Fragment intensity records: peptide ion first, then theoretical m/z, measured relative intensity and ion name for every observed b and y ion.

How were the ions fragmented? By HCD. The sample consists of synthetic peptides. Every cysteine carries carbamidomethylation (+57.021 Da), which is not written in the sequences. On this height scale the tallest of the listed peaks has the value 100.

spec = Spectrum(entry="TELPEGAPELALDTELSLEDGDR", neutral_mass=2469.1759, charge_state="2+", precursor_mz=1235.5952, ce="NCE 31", peak_list={175.119: (8, "y1"), 231.098: (22, "b2"), 347.167: (21, "y3"), 698.336: (18, "b7"), 791.353: (13, "y7"), 886.931: (15, "y16(2+)"), 904.437: (15, "y8"), 1064.008: (44, "y20(2+)"), 1134.527: (30, "y10"), 1249.554: (28, "y11"), 1362.638: (31, "y12"), 1433.675: (41, "y13"), 1772.855: (100, "y16")})

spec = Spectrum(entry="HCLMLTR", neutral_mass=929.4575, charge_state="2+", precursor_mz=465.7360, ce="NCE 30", peak_list={175.119: (16, "y1"), 276.167: (3, "y2"), 298.097: (30, "b2"), 389.251: (5, "y3"), 397.207: (2, "y6(2+)"), 411.181: (5, "b3"), 520.291: (17, "y4"), 542.221: (4, "b4"), 633.375: (59, "y5"), 655.305: (3, "b5"), 756.353: (1, "b6"), 793.406: (100, "y6")})

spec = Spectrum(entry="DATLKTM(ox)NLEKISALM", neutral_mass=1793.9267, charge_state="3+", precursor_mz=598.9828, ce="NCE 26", peak_list={150.058: (100, "y1"), 187.071: (13, "b2"), 263.142: (17, "y2"), 288.119: (9, "b3"), 421.212: (2, "y4"), 446.216: (3, "b8(2+)"), 502.758: (2, "b9(2+)"), 529.298: (3, "b5"), 534.296: (4, "y5"), 687.869: (5, "b12(2+)"), 697.873: (7, "y12(2+)"), 731.385: (6, "b13(2+)"), 754.415: (12, "y13(2+)"), 766.903: (27, "b14(2+)"), 791.433: (14, "y7"), 804.939: (24, "y14(2+)"), 823.445: (26, "b15(2+)"), 891.424: (5, "b8"), 1133.551: (6, "b10")})

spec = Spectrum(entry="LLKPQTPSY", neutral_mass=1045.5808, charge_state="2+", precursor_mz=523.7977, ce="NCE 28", peak_list={182.081: (34, "y1"), 227.175: (29, "b2"), 269.113: (14, "y2"), 341.218: (3, "b6(2+)"), 355.270: (3, "b3"), 366.166: (56, "y3"), 389.745: (6, "b7(2+)"), 433.261: (5, "b8(2+)"), 452.323: (2, "b4"), 467.214: (15, "y4"), 580.382: (6, "b5"), 681.429: (42, "b6"), 692.325: (31, "y6"), 820.420: (100, "y7"), 865.514: (21, "b8"), 933.504: (25, "y8")})

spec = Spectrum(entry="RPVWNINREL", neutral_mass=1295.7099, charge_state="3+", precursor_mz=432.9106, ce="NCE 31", peak_list={132.102: (13, "y1"), 254.161: (30, "b2"), 353.230: (71, "b3"), 417.246: (15, "y3"), 531.289: (100, "y4"), 539.309: (21, "b4"), 644.373: (26, "y5"), 653.352: (60, "b5"), 758.416: (27, "y6")})

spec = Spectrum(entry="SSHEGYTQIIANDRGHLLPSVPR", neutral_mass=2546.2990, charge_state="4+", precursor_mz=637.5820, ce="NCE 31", peak_list={175.119: (9, "y1"), 186.124: (2, "y3(2+)"), 272.172: (9, "y2"), 278.166: (28, "y5(2+)"), 312.130: (9, "b3"), 371.240: (4, "y3"), 381.656: (4, "b7(2+)"), 441.173: (11, "b4"), 445.686: (6, "b8(2+)"), 458.272: (14, "y4"), 498.194: (7, "b5"), 502.228: (5, "b9(2+)"), 555.325: (100, "y5"), 566.341: (8, "y10(2+)"), 589.612: (9, "b16(3+)"), 627.306: (3, "b17(3+)"), 651.310: (5, "b12(2+)"), 661.258: (10, "b6"), 668.409: (10, "y6"), 680.876: (11, "y12(2+)"), 716.394: (54, "y13(2+)"), 762.305: (6, "b7"), 772.936: (51, "y14(2+)"), 815.384: (5, "b15(2+)"), 829.478: (18, "y15(2+)"), 883.914: (18, "b16(2+)"), 890.364: (17, "b8"), 893.508: (3, "y16(2+)"), 1003.448: (9, "b9")})

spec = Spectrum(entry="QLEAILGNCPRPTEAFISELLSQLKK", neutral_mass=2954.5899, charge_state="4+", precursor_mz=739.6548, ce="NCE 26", peak_list={147.113: (14, "y1"), 242.150: (31, "b2"), 275.208: (5, "y2"), 371.193: (12, "b3"), 388.292: (2, "y3"), 442.230: (10, "b4"), 479.800: (2, "y8(2+)"), 516.350: (3, "y4"), 523.316: (14, "y9(2+)"), 555.314: (8, "b5"), 579.858: (6, "y10(2+)"), 603.382: (16, "y5"), 653.392: (9, "y11(2+)"), 675.353: (3, "b12(2+)"), 706.386: (4, "y18(3+)"), 716.466: (17, "y6"), 725.877: (5, "b13(2+)"), 744.400: (8, "y19(3+)"), 763.407: (83, "y20(3+)"), 801.102: (100, "y21(3+)"), 825.917: (3, "b15(2+)"), 838.796: (30, "y22(3+)"), 839.462: (53, "b8"), 862.476: (24, "y23(3+)"), 905.490: (36, "y24(3+)"), 943.184: (3, "y25(3+)"), 958.593: (5, "y8"), 979.060: (4, "y17(2+)"), 1045.625: (14, "y9"), 1144.607: (7, "y20(2+)"), 1158.709: (3, "y10"), 1201.149: (4, "y21(2+)")})

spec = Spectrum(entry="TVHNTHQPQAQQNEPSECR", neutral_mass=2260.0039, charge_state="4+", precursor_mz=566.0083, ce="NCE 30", peak_list={175.119: (3, "y1"), 201.123: (2, "b2"), 324.642: (29, "y5(2+)"), 335.150: (9, "y2"), 338.182: (2, "b3"), 409.699: (5, "b7(2+)"), 414.871: (3, "b11(3+)"), 452.225: (2, "b4"), 457.557: (3, "b12(3+)"), 464.192: (6, "y3"), 495.571: (2, "b13(3+)"), 522.255: (18, "b9(2+)"), 538.585: (7, "b14(3+)"), 551.224: (17, "y4"), 557.773: (21, "b10(2+)"), 621.802: (25, "b11(2+)"), 648.277: (100, "y5"), 685.832: (18, "b12(2+)"), 690.332: (3, "b6"), 742.853: (13, "b13(2+)"), 777.320: (6, "y6"), 807.374: (5, "b14(2+)"), 818.390: (11, "b7"), 891.362: (3, "y7")})

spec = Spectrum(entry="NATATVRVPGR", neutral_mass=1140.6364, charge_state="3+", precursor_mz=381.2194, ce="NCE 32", peak_list={165.100: (3, "y3(2+)"), 175.119: (21, "y1"), 186.087: (8, "b2"), 232.140: (3, "y2"), 287.135: (1, "b3"), 292.685: (7, "y5(2+)"), 329.193: (33, "y3"), 342.219: (21, "y6(2+)"), 392.743: (60, "y7(2+)"), 428.262: (100, "y4"), 478.785: (87, "y9(2+)"), 514.304: (32, "y10(2+)"), 584.363: (1, "y5"), 784.479: (1, "y7")})